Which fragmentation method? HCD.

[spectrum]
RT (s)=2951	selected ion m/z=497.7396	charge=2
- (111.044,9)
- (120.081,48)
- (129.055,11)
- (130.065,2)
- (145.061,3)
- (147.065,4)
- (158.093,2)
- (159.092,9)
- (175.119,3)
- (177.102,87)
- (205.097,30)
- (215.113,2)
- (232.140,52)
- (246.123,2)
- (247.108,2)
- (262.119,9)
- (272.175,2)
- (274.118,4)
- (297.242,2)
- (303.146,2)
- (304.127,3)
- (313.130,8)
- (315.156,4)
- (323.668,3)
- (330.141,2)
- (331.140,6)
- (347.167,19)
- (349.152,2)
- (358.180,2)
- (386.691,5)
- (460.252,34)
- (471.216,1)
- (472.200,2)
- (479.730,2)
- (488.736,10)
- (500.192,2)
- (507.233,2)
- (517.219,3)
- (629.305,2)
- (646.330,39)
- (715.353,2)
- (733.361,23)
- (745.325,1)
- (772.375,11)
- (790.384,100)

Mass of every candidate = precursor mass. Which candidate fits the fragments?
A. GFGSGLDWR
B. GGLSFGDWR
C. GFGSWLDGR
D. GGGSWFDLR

C; GFGSWLDGR.

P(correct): 0.99
Identified fragments:
790.384	y7
177.102	a2
232.140	y2
120.081	Imm-F
646.330	y5
460.252	y4
205.097	b2
733.361	y6
347.167	y3
772.375	y7-H2O
488.736	parent-H2O++
159.092	Imm-W
262.119	b3
331.140	b4-H2O
386.691	y7-H2O++
315.156	y5-NH3++
274.118	int SW
323.668	y5++
175.119	y1
145.061	int GS
517.219	b5-H2O
246.123	int SW-CO
158.093	y1-NH3
349.152	b4
715.353	y6-H2O
215.113	y2-NH3
629.305	y5-NH3
358.180	y6-H2O++
330.141	y3-NH3
745.325	b7-H2O